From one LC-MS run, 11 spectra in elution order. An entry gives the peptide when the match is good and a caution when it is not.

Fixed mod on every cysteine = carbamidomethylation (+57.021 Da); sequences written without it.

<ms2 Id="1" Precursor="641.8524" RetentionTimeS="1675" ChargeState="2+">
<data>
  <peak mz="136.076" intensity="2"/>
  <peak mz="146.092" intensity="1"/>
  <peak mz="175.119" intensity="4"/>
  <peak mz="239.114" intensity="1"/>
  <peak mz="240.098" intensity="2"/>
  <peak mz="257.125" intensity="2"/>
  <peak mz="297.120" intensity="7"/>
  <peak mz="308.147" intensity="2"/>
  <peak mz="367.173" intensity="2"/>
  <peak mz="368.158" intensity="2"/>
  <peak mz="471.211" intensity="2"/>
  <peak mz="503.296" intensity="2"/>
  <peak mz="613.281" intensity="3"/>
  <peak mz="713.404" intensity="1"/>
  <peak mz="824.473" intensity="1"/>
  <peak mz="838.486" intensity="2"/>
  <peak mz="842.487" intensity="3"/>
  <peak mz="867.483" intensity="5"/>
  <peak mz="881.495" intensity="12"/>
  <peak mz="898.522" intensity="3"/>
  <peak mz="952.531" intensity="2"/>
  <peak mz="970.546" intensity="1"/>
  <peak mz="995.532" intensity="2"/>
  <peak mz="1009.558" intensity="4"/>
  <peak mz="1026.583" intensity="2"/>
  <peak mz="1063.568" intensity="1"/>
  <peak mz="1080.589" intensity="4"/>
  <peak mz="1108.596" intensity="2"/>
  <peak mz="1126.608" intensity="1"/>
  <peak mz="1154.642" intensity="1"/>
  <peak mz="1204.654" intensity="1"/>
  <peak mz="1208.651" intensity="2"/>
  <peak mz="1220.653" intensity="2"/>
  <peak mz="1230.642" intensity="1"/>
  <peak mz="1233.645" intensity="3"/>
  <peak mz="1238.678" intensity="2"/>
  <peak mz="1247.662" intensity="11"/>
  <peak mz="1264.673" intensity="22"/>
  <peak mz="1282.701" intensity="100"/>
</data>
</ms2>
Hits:
- QQGAPAGR[Methyl]GTGLR (confidence 40%)
- something else (confidence 60%)
Assigned peaks:
175.12  y1
503.30  y5
898.52  y9
1026.58  y11
1154.64  y12
257.13  b2
1108.60  b12
713.40  y7-NH3
881.50  y9-NH3
952.53  y10-NH3
1009.56  y11-NH3
239.11  b2-H2O
240.10  b2-NH3
297.12  b3-NH3
367.17  b4-H2O
368.16  b4-NH3
1080.59  a12
1282.70  parent

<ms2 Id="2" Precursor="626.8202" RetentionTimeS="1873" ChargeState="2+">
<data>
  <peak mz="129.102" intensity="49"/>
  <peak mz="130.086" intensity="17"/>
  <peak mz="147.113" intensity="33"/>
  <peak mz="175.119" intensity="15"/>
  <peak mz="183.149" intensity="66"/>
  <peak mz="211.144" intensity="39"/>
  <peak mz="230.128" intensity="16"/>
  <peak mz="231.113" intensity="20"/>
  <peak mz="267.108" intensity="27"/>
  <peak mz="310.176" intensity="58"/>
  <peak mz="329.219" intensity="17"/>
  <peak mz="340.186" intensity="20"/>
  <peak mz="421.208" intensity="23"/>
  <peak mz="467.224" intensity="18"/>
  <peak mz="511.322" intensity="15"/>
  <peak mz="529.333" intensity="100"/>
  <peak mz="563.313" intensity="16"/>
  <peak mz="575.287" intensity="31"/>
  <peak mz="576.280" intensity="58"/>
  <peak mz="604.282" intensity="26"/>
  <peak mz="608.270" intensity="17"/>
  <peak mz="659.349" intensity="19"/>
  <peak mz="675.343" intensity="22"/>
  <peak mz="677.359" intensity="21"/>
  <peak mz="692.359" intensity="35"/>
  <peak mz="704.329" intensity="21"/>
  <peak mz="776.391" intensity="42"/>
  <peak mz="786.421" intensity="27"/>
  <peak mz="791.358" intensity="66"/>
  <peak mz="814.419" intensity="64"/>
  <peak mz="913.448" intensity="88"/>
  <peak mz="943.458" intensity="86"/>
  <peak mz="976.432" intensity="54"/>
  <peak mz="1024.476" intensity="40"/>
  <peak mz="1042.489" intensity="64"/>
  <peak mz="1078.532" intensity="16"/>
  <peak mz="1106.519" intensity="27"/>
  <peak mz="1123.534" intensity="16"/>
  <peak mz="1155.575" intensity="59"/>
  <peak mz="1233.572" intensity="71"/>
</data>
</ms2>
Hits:
- PLEHTVHEYK (confidence 99%)
Mass error: +0.8 ppm | Backbone bonds with an ion: 9 of 9 | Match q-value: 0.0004 | Stretches of unproven order: none
Assigned peaks:
147.11  y1
310.18  y2
576.28  y4
675.34  y5
776.39  y6
913.45  y7
1042.49  y8
1155.58  y9
211.14  b2
340.19  b3
677.36  b6
814.42  b7
943.46  b8
1106.52  b9
129.10  y1-H2O
130.09  y1-NH3
421.21  y3-H2O
1024.48  y8-H2O
659.35  b6-H2O
183.15  a2
786.42  a7
1078.53  a9
267.11  internal EH
467.22  internal EHTV

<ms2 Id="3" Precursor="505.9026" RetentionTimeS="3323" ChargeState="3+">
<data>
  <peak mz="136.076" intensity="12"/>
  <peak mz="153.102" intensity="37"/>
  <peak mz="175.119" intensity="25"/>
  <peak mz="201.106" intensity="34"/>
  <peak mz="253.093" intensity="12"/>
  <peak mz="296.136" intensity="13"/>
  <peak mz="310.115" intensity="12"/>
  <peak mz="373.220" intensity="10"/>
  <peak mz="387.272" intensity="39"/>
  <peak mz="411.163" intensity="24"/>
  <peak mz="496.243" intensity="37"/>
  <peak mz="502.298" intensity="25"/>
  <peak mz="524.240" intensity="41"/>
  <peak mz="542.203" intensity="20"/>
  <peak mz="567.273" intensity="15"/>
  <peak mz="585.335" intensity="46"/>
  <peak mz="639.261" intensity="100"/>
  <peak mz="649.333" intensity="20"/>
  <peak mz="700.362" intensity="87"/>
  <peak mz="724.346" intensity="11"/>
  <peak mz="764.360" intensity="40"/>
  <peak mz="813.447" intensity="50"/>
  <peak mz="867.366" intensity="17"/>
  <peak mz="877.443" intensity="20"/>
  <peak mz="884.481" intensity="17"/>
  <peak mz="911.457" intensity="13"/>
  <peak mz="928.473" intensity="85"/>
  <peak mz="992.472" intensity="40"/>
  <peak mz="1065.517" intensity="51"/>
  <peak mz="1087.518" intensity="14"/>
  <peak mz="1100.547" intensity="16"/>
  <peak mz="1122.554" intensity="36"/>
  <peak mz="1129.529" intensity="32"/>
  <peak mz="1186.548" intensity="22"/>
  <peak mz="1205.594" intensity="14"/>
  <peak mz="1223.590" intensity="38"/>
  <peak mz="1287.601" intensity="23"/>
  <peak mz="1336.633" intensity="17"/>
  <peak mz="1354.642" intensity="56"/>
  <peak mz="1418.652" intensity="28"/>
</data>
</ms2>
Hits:
- PMTGHDIDM[Oxidation]DLVR (confidence 99%)
Mass error: +0.1 ppm | Backbone bonds with an ion: 11 of 12 | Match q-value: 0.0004 | Stretches of unproven order: L11-V12
Assigned peaks:
175.12  y1
387.27  y3
502.30  y4
649.33  y5
764.36  y6
877.44  y7
992.47  y8
1129.53  y9
1186.55  y10
1287.60  y11
1418.65  y12
639.26  b6
867.37  b8
585.34  y5-CH4SO
700.36  y6-CH4SO
813.45  y7-CH4SO
928.47  y8-CH4SO
1122.55  y10-CH4SO
1354.64  y12-CH4SO
201.11  a2
296.14  internal TGH
310.12  internal GHD
411.16  internal TGHD

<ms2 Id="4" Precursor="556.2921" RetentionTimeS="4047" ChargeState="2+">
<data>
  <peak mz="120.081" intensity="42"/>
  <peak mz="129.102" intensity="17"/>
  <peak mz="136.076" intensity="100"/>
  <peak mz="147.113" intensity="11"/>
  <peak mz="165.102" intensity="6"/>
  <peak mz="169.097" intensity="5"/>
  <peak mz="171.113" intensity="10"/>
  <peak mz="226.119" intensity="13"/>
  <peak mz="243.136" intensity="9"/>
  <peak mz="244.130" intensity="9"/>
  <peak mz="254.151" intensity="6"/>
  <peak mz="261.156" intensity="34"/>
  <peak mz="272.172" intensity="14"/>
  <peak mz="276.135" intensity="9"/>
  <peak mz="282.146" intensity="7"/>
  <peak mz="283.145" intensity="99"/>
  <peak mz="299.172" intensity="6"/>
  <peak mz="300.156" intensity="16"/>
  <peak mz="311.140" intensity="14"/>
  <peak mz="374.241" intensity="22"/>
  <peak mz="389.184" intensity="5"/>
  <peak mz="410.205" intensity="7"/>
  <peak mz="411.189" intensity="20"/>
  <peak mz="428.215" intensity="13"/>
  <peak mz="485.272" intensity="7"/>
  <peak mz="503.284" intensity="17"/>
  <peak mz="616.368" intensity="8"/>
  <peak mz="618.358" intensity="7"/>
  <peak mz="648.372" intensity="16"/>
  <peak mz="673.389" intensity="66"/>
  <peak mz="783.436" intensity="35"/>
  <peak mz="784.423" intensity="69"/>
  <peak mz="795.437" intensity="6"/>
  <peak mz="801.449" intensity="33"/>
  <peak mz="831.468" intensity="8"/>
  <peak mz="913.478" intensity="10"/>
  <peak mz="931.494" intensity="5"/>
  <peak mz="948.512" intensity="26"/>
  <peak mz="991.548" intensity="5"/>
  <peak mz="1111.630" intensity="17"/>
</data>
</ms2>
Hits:
- YFQGLE[Methyl]VNK (confidence 45%)
- something else (confidence 55%)
Assigned peaks:
147.11  y1
261.16  y2
503.28  y4
616.37  y5
673.39  y6
801.45  y7
948.51  y8
311.14  b2
129.10  y1-H2O
244.13  y2-NH3
485.27  y4-H2O
783.44  y7-H2O
784.42  y7-NH3
931.49  y8-NH3
283.15  a2
171.11  internal GL
243.14  internal E[Methyl]V
276.14  internal FQ
299.17  internal QGL
120.08  F immonium
136.08  Y immonium

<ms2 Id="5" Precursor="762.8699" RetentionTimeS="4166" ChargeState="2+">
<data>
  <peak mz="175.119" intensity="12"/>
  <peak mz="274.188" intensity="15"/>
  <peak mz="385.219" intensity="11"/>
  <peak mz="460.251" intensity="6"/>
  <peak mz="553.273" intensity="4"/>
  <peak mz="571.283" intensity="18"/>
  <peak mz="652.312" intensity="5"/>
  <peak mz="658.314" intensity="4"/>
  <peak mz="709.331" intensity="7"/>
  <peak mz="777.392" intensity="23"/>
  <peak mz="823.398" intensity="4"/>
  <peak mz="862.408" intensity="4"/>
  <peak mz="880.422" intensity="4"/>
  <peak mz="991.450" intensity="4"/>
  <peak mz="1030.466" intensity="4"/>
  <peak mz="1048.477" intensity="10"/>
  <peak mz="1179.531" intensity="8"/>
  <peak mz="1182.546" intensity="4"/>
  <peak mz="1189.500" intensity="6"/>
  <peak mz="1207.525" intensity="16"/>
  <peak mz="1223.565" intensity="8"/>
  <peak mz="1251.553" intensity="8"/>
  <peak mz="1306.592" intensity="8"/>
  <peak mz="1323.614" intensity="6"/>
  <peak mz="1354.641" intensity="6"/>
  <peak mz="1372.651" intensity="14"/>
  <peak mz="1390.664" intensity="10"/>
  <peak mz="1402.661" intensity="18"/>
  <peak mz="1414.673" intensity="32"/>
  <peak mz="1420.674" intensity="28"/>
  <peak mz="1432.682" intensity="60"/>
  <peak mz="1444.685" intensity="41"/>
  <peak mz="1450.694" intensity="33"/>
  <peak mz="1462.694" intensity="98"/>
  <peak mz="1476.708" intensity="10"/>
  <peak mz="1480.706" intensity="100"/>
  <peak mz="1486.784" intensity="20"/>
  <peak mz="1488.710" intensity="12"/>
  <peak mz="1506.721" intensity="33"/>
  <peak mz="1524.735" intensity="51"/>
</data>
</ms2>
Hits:
- GALTGQLGLSEGEVR and a calcium ion in place of two protons (+37.947 Da), position not fixed by the fragments (confidence 40%)
- something else (confidence 60%)
Assigned peaks:
175.12  y1
274.19  y2
460.25  y4
1182.55  y11
1251.55  b13
385.22  y3-H2O
1450.69  y14-NH3
1223.57  a13
1524.74  parent

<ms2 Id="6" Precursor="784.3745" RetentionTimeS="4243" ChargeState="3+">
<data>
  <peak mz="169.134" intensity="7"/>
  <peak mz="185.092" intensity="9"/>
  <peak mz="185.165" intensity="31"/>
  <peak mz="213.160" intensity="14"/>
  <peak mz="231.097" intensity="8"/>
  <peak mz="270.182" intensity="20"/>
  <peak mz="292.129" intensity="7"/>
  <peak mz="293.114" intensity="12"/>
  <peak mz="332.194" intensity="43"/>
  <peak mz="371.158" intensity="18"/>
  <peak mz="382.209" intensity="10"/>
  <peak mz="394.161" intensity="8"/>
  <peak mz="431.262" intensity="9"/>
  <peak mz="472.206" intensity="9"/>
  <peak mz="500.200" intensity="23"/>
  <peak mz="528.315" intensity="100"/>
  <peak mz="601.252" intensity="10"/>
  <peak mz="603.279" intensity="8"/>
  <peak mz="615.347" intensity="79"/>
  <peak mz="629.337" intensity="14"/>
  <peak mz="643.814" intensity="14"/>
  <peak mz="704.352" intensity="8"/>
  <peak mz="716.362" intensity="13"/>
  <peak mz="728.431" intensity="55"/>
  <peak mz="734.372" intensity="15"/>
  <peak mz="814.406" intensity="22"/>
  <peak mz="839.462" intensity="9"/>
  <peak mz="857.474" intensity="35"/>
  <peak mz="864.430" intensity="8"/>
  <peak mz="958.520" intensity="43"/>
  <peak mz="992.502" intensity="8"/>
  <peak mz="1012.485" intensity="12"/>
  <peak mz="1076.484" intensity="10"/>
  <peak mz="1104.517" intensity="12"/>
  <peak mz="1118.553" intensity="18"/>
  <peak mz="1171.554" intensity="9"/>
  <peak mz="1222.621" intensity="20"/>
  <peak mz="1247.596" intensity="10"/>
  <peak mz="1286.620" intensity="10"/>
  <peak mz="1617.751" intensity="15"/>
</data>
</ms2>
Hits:
- VIGAYETPSGEECTELSPVGQK (confidence 99%)
Mass error: +0.8 ppm | Backbone bonds with an ion: 12 of 21 | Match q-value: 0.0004 | Stretches of unproven order: V1-I2, A4-T7, P8-E11, G20-K22
Assigned peaks:
332.19  y3
431.26  y4
528.32  y5
615.35  y6
728.43  y7
857.47  y8
958.52  y9
1118.55  y10
1247.60  y11
1617.75  y15
213.16  b2
270.18  b3
734.37  b7
1104.52  b11
839.46  y8-H2O
716.36  b7-H2O
185.17  a2
185.09  internal PS
231.10  internal ET
292.13  internal GAY
293.11  internal YE
371.16  internal PSGE
382.21  internal PVGQ
394.16  internal YET
500.20  internal PSGEE

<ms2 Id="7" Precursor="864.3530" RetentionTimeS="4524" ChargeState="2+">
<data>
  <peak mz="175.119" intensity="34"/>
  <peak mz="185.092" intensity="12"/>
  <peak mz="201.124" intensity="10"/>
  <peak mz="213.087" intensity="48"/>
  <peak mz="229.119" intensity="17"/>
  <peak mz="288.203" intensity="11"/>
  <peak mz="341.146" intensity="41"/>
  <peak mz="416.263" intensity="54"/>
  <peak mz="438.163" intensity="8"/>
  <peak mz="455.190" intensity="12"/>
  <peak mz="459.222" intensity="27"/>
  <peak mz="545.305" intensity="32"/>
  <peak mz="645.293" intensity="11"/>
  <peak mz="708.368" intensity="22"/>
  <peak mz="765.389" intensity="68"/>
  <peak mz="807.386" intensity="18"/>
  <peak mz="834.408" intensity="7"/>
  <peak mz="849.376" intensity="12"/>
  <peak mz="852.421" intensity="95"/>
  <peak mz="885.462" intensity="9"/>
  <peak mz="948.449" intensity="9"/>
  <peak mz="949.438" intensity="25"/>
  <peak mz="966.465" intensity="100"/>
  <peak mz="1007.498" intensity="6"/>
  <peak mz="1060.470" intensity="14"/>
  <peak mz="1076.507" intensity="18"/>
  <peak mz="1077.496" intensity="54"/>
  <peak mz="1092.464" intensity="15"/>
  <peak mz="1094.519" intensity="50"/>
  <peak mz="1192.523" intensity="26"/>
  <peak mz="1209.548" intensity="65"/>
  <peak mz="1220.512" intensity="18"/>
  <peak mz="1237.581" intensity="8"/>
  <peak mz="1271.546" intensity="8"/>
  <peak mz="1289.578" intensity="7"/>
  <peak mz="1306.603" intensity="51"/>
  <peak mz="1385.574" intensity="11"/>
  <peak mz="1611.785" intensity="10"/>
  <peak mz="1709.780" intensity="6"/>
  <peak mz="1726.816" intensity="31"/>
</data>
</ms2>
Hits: not identified

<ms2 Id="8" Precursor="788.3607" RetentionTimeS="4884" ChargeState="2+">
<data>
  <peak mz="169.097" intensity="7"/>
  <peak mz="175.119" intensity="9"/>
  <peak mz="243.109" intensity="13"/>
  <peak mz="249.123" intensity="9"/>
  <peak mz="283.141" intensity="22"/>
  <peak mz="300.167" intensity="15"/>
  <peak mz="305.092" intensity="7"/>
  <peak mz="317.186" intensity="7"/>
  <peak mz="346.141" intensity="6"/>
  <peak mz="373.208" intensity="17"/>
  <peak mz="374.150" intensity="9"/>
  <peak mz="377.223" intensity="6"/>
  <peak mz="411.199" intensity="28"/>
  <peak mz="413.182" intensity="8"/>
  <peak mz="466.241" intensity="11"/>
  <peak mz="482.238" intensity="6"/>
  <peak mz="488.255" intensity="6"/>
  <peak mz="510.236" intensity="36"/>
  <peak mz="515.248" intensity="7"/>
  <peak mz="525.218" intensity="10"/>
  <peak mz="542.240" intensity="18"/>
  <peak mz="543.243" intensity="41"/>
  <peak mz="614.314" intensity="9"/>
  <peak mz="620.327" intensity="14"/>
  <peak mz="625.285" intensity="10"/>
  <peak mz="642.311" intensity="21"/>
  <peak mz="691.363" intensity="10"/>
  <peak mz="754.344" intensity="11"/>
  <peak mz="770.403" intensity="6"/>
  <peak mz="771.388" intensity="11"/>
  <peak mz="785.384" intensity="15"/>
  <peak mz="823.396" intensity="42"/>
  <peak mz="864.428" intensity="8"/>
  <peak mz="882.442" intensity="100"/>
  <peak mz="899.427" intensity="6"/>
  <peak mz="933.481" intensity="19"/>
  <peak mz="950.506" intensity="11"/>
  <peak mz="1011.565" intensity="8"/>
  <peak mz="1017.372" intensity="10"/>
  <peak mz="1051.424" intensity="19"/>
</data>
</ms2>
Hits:
- EFSCGIPPWEPEK (confidence 65%)
- something else (confidence 35%)
Assigned peaks:
373.21  y3
785.38  y6
882.44  y7
864.43  y7-H2O
346.14  b3-H2O
249.12  a2
305.09  internal SCG
413.18  internal PWE
510.24  internal PPWE

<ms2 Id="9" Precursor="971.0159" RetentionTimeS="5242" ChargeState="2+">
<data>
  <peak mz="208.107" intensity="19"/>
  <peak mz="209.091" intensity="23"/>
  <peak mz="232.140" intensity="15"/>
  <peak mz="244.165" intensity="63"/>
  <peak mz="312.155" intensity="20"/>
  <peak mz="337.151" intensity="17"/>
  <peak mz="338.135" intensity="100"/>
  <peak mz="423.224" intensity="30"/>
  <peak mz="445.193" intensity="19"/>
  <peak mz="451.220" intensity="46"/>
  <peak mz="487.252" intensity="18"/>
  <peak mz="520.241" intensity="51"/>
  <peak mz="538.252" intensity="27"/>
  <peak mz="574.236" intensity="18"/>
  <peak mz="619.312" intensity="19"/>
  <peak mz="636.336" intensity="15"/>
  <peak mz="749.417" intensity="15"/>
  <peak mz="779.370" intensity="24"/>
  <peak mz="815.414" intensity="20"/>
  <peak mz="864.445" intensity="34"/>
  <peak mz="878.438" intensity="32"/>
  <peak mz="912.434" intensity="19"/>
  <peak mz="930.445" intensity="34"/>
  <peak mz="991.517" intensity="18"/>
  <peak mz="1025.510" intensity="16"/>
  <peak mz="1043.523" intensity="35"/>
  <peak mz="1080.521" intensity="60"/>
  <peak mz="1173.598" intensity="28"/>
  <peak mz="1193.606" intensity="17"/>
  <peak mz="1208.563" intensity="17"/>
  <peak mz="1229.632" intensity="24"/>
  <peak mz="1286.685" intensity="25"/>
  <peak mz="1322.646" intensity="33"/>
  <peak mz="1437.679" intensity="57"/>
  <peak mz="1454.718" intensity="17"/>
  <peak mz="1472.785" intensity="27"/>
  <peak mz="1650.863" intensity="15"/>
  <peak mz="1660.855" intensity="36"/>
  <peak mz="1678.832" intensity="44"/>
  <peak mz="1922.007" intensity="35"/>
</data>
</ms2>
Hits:
- QPELSVLDTDLEDKLPK at M+1 (confidence 90%)
Backbone bonds with an ion: 4 of 16 | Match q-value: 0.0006 | Stretches of unproven order: Q1-L4, S5-V6, D8-L15, P16-K17
Assigned peaks:
244.17  y2
1173.60  y10
1286.69  y11
1472.79  y13
208.11  b2-H2O
209.09  b2-NH3
337.15  b3-H2O
338.14  b3-NH3
451.22  b4-NH3
538.25  b5-NH3
636.34  b6-H2O
749.42  b7-H2O
864.45  b8-H2O
1080.52  b10-H2O
1193.61  b11-H2O
1322.65  b12-H2O
1437.68  b13-H2O
1678.83  b15-H2O
445.19  internal LDTD

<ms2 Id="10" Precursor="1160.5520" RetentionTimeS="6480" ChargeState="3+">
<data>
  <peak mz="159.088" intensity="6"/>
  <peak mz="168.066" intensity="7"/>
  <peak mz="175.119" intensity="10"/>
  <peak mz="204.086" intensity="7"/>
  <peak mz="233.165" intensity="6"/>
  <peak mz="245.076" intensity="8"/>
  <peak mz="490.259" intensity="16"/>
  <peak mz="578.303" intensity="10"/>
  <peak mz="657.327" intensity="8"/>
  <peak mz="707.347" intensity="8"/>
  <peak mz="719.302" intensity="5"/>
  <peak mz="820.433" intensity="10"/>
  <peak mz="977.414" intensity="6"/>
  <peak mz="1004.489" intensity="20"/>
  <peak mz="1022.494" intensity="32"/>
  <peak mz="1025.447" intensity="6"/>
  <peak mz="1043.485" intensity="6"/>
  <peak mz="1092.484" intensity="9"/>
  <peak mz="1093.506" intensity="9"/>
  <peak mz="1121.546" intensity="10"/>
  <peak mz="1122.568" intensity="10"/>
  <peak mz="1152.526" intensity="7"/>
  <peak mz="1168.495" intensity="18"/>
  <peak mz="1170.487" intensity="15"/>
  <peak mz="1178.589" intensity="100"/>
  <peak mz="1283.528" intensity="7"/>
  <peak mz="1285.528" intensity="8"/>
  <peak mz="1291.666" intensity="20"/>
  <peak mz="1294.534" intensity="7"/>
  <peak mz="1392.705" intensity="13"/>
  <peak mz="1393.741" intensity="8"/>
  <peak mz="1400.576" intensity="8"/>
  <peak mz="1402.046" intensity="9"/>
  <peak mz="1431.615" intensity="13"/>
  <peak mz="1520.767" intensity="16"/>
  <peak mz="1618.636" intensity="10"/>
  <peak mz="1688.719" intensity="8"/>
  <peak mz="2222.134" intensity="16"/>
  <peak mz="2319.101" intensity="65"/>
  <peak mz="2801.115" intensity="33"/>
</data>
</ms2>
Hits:
- GIDEIYVEHM[Oxidation]LDGEAAAEGATLGVW[Oxidation]IEQQFR (confidence 40%)
- something else (confidence 60%)
Assigned peaks:
175.12  y1
578.30  y4
707.35  y5
820.43  y6
1022.49  y7
1121.55  y8
1178.59  y9
1291.67  y10
1392.71  y11
1520.77  y13
1431.62  b12
1688.72  b15
1004.49  y7-H2O
245.08  internal DE
159.09  W immonium

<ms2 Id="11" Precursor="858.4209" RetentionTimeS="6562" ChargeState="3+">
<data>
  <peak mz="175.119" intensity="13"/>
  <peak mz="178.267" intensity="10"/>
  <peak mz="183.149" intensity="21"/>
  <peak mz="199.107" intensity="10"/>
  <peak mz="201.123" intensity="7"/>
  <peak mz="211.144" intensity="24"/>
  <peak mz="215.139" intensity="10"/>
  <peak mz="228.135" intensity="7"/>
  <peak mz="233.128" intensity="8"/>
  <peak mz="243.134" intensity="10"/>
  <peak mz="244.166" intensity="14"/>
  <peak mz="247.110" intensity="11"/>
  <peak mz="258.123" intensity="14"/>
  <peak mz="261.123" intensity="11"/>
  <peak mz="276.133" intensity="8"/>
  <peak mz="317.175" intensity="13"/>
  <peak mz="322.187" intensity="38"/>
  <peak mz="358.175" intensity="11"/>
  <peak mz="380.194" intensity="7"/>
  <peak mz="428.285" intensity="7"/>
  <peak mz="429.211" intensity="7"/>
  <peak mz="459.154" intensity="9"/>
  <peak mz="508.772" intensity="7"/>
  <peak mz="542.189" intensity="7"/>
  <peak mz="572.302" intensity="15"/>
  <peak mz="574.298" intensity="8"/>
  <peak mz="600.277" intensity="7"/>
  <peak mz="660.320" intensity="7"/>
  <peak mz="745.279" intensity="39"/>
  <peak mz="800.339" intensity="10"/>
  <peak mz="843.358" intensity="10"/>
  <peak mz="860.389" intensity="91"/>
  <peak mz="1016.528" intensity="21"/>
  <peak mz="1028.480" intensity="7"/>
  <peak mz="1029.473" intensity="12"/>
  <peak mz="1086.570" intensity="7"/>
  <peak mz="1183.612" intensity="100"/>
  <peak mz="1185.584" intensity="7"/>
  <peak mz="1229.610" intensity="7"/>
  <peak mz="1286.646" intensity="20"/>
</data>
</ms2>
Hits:
- QFVAQQMTNN[Deamidated]NLPLIPYYDFR (confidence 30%)
- QFVAQQMTNNN[Deamidated]LPLIPYYDFR (confidence 25%)
- QFVAQQMTN[Deamidated]NNLPLIPYYDFR (confidence 25%)
- QFVAQQ[Deamidated]MTNNNLPLIPYYDFR (confidence 5%)
Assigned peaks for the first candidate:
175.12  y1
322.19  y2
600.28  y4
860.39  y6
1086.57  y8
1183.61  y9
276.13  b2
574.30  b5
843.36  y6-NH3
258.12  b2-H2O
358.18  b3-NH3
429.21  b4-NH3
183.15  internal LP-CO
211.14  internal LP
228.14  internal NL
233.13  internal PY-CO
261.12  internal PY

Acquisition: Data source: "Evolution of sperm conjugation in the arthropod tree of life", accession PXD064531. The sample: organism: Cuerna striata; material: spermatostyles (pooled from several males); extract: SDS-PAGE gel slice, in-gel tryptic digest; fraction: gel slice 2. Proteolysis was carried out with trypsin. Mass spectrometer used: Orbitrap Fusion Lumos.